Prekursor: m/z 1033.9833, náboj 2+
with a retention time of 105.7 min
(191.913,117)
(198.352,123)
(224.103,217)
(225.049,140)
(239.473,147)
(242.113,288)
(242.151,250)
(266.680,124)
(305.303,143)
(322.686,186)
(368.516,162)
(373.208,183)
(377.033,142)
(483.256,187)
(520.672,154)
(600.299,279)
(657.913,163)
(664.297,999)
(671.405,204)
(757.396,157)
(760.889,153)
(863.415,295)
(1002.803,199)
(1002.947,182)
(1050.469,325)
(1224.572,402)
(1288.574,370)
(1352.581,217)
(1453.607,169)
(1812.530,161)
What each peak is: 242.113 [b3-H2O], 373.208 [b4], 483.256 [b5-H2O], 600.299 [y6-CH4SO], 664.297 [y6], 1288.574 [y12-CH4SO], 1352.581 [y12], 1453.607 [y13]
Sequences that fit:
* ATSIQLTPEM[Oxidation]LSDPDAM[Oxidation]SK 60%
Precursor neutral mass: 2065.952 Da

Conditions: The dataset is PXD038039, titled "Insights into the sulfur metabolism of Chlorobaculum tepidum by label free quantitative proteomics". The sample is from Chlorobaculum tepidum TLS. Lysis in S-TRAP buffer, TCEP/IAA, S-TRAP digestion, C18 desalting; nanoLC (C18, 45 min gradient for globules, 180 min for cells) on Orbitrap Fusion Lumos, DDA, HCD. Experimental condition: material: whole cell lysate; time: 40 hours post incubation. The digest was prepared with trypsin. For these spectra the fragmentation method was HCD.